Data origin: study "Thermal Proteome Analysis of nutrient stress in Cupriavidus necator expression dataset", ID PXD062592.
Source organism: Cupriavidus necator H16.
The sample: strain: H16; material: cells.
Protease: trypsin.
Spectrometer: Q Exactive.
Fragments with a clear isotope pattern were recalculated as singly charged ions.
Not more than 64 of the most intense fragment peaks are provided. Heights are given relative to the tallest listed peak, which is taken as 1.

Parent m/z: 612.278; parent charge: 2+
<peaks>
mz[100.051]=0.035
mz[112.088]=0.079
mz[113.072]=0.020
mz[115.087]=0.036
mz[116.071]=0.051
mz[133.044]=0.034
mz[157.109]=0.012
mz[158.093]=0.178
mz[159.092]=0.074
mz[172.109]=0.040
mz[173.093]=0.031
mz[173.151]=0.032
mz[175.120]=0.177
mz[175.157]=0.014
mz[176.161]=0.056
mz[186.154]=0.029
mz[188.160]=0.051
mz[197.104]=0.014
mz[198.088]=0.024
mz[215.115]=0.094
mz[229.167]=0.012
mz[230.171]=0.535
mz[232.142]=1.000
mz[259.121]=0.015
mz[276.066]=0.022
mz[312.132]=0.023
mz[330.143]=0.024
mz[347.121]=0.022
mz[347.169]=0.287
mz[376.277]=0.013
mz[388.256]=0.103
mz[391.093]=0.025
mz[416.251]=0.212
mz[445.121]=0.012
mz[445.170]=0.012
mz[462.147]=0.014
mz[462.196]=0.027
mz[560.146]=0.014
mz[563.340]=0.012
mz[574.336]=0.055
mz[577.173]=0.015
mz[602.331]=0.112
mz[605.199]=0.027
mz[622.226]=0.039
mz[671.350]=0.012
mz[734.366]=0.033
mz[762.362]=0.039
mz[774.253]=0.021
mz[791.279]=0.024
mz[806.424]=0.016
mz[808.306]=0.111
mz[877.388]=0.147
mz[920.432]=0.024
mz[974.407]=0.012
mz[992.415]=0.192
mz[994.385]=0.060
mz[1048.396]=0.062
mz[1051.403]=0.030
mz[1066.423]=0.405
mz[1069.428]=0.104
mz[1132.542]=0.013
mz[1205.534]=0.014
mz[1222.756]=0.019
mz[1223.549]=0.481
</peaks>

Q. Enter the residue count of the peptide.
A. The peptide is 7 residues long.

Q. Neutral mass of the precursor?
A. The expression (m/z − 1.00728) × 2 evaluates to 1222.541 Da.

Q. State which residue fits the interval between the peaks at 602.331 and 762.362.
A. The spacing of 160.031 matches cysteine (C) with carbamidomethylation, whose residue mass is 160.031.

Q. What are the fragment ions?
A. {"y_1 +R": 175.120, "y_2 +G": 232.142, "y_3 +D": 347.169, "y_4 +N[+0.9840]": 462.196, "y_5 +C[+57.0215]": 622.226, "y_6 +W": 808.306, "b_1 +[+229.1629]-W": 416.251, "b_2 +W": 602.331, "b_3 +C[+57.0215]": 762.362, "b_4 +N[+0.9840]": 877.388, "b_5 +D": 992.415, "y_1-H2O": 157.109, "y_1-NH3": 158.093, "y_2-NH3": 215.115, "y_3-NH3": 330.143, "y_4-NH3": 445.170, "y_5-NH3": 605.199, "y_6-NH3": 791.279, "b_5-H2O": 974.407, "a_1": 388.256, "a_2": 574.336, "a_3": 734.366, "prec": 1223.549, "internal C[+57.0215]N[+0.9840]": 276.066, "internal WC[+57.0215]": 347.121, "internal C[+57.0215]N[+0.9840]D": 391.093, "internal WC[+57.0215]N[+0.9840]": 462.147, "internal WC[+57.0215]N[+0.9840]D": 577.173, "imm R-NH3": 112.088, "imm C(cam)": 133.044, "imm W": 159.092, "tag ion": 230.171}

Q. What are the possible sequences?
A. [+229.1629]-WWC[+57.0215]N[+0.9840]DGR (secure, 99%)